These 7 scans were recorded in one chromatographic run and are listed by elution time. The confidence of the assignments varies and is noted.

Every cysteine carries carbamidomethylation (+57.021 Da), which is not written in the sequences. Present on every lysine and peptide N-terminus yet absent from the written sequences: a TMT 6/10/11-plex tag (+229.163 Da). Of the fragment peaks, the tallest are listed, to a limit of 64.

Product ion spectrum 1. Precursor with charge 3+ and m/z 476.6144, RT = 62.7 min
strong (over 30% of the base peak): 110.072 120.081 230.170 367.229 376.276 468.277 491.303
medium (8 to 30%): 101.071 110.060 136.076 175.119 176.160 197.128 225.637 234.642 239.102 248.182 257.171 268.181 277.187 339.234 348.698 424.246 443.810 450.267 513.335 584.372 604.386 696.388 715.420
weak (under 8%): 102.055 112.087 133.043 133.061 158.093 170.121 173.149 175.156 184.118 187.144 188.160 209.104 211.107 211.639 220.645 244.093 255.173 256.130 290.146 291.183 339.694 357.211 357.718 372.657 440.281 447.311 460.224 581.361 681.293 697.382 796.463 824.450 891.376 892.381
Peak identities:
m/z 376.276: y_1 +K
m/z 491.303: y_2 +D
m/z 604.386: y_3 +I
m/z 367.229: b_1 +H
m/z 184.118: b_1^2
m/z 468.277: b_2 +T
m/z 234.642: b_2^2
m/z 581.361: b_3 +L
m/z 291.183: b_3^2
m/z 696.388: b_4 +N(+0.98)
m/z 348.698: b_4^2
m/z 824.450: b_5 +Q
m/z 715.420: y_4-17
m/z 357.718: y_4-18^2
m/z 450.267: b_2-18
m/z 225.637: b_2-18^2
m/z 339.694: b_4-18^2
m/z 339.234: a_1
m/z 440.281: a_2
m/z 244.093: internal N(+0.98)Q
m/z 101.071: immonium Q
m/z 110.072: immonium H
m/z 230.170: tag ion
Candidate peptides: {"HTLN(+0.98)QIDK": "confident"}

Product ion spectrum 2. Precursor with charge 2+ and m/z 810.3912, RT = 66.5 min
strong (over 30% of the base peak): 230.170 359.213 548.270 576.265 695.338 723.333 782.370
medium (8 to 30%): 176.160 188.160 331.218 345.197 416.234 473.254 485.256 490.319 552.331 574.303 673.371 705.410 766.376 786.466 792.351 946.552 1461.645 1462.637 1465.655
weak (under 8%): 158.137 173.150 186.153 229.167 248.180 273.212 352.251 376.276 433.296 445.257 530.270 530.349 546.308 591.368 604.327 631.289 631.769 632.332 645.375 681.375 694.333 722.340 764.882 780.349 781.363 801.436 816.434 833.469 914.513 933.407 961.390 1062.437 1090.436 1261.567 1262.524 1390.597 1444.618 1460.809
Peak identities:
m/z 376.276: y_1 +K
m/z 530.349: y_3 +GP
m/z 681.375: y_4 +E(+21.98)
m/z 1261.567: y_9
m/z 631.289: y_9^2
m/z 359.213: b_1 +E
m/z 416.234: b_2 +G
m/z 576.265: b_3 +C
m/z 723.333: b_4 +F
m/z 1090.436: b_7 +SEE(+21.98)
m/z 792.351: b_5-18
m/z 331.218: a_1
m/z 548.270: a_3
m/z 695.338: a_4
m/z 1062.437: a_7
m/z 230.170: tag ion
Candidate peptides: {"EGCFSEEGPK and a sodium ion in place of a proton (+21.982 Da), position not fixed by the fragments": "probable"}

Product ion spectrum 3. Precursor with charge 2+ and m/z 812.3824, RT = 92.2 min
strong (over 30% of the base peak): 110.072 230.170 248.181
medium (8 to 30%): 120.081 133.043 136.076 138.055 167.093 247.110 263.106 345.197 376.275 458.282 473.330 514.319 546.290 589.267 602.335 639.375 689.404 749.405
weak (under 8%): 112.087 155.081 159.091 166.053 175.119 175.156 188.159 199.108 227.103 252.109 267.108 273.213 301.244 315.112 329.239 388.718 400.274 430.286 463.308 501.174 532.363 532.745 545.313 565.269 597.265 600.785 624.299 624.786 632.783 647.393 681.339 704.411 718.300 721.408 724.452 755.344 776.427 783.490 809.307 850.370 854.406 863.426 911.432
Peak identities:
m/z 166.053: y_1 +M(+15.99)
m/z 263.106: y_2 +P
m/z 624.299: b_3 +FSC
m/z 755.344: b_4 +M
m/z 854.406: b_5 +V
m/z 911.432: b_6 +G
m/z 589.267: b_8^2 +HE
m/z 624.786: b_9^2 +A
m/z 681.339: b_10^2 +L
m/z 199.108: y_2-64
m/z 110.072: immonium H
m/z 120.081: immonium F
m/z 133.043: immonium C(cam)
m/z 230.170: tag ion
Candidate peptides: {"FSCMVGHEALPM(+15.99)": "possible", "FSCMVGHEALP(+15.99)M": "unlikely"}
The fragments leave the site open.

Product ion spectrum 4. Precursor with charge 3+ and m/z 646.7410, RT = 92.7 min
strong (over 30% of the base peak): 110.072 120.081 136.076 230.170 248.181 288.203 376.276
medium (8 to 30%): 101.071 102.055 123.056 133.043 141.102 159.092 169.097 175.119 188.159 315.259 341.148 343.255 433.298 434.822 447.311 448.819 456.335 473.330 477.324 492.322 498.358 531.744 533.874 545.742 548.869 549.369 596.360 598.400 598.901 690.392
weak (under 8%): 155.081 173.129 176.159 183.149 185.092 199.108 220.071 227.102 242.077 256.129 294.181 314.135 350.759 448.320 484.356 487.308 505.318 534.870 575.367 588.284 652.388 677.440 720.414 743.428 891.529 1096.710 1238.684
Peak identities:
m/z 376.276: y_1 +K
m/z 433.298: y_2 +G
m/z 596.360: y_3 +Y
m/z 743.428: y_4 +F
m/z 343.255: b_1 +L
m/z 350.759: b_2^2 +K
m/z 448.819: b_4^2 +PV
m/z 498.358: b_5^2 +V
m/z 533.874: b_6^2 +A
m/z 598.400: b_7^2 +E
m/z 315.259: a_1
m/z 102.055: immonium E
m/z 120.081: immonium F
m/z 136.076: immonium Y
m/z 230.170: tag ion
m/z 598.901: b_7^2 iso1
Candidate peptides: {"LKPVVAEFYGK": "confident"}

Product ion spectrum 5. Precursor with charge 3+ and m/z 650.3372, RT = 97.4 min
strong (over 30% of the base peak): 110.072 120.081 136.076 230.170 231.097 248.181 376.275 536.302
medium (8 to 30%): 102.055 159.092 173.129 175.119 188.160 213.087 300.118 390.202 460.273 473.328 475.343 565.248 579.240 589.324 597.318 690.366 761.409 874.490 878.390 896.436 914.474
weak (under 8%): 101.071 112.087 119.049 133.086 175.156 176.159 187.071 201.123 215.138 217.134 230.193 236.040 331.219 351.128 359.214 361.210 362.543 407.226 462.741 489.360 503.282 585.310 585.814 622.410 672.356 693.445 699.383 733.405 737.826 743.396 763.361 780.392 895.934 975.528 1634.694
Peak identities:
m/z 376.275: y_1 +K
m/z 475.343: y_2 +V
m/z 622.410: y_3 +F
m/z 693.445: y_4 +A
m/z 536.302: y_8^2
m/z 780.392: y_12^2
m/z 390.202: b_1 +C
m/z 503.282: b_2 +L
m/z 763.361: b_4 +ME
m/z 878.390: b_5 +D
m/z 585.310: y_9-17^2
m/z 102.055: immonium E
m/z 120.081: immonium F
m/z 230.170: tag ion
m/z 585.814: y_9-17^2 iso1
Candidate peptides: {"CLMEDAGEVAFVK with a sodium ion in place of a proton (+21.982 Da); the site is not settled": "probable"}

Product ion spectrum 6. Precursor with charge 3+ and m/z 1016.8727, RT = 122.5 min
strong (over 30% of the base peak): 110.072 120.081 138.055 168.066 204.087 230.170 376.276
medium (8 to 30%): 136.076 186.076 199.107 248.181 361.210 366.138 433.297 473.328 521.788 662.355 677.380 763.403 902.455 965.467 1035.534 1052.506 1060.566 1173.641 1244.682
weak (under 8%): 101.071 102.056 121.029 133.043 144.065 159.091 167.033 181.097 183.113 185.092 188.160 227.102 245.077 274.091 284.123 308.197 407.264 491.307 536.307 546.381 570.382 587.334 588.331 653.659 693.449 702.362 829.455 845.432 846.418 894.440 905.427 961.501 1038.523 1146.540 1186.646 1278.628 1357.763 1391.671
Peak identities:
m/z 376.276: y_1 +K
m/z 491.307: y_2 +D
m/z 677.380: y_3 +W
m/z 1035.534: y_6 +TEQ
m/z 1278.628: y_8 +DQ
m/z 846.418: y_11^2 +HYL
m/z 361.210: b_1 +M
m/z 662.355: b_4 +IGM
m/z 763.403: b_5 +T
m/z 961.501: b_7 +PT
m/z 1060.566: b_8 +V
m/z 1173.641: b_9 +I
m/z 1244.682: b_10 +A
m/z 1357.763: b_11 +L
m/z 829.455: b_13^2 +HY
m/z 894.440: y_12-17^2
m/z 101.071: immonium Q
m/z 102.056: immonium E
m/z 110.072: immonium H
m/z 136.076: immonium Y
m/z 159.091: immonium W
m/z 230.170: tag ion
Candidate peptides: {"MIGMTPTVIALHYLDQTEQWDK": "confident"}

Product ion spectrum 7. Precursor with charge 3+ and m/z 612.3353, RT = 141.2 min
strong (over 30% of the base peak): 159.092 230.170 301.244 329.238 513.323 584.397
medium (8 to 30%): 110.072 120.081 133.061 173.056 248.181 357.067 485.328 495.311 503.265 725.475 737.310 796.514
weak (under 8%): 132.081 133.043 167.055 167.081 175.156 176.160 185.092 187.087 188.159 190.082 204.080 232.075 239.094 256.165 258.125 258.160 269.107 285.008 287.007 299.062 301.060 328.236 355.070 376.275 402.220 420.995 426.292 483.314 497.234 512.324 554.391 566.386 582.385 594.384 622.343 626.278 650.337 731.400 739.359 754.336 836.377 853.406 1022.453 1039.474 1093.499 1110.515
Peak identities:
m/z 133.061: y_1 +N
m/z 190.082: y_2 +G
m/z 626.278: y_6
m/z 754.336: y_7 +Q
m/z 853.406: y_8 +V
m/z 1039.474: y_9 +W
m/z 1110.515: y_10 +A
m/z 329.238: b_1 +V
m/z 426.292: b_2 +P
m/z 513.323: b_3 +S
m/z 725.475: b_5 +VL
m/z 796.514: b_6 +A
m/z 173.056: y_2-17
m/z 737.310: y_7-17
m/z 836.377: y_8-17
m/z 1022.453: y_9-17
m/z 1093.499: y_10-17
m/z 495.311: b_3-18
m/z 594.384: b_4-18
m/z 301.244: a_1
m/z 485.328: a_3
m/z 167.081: internal PS-18
m/z 185.092: internal PS
m/z 258.125: internal AW
m/z 159.092: immonium W
m/z 230.170: tag ion
Candidate peptides: {"VPSVLAWVQETIAGN with a sodium ion in place of a proton (+21.982 Da) (unlocalised)": "probable"}

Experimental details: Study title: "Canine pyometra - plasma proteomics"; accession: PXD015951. The sample was obtained from Canis lupus familiaris. Lithium-heparin plasma; BCA, reduction (DTT), alkylation (IAA), acetone precipitation, trypsin digestion; TMT sixplex labelling with pooled internal standard at 126; nanoLC C18 50 cm, 120 min gradient; Q Exactive Plus DDA Top8 positive mode, HCD. Experimental condition: material: blood plasma. Proteins were subjected to digestion with trypsin. Which instrument? Q Exactive Plus.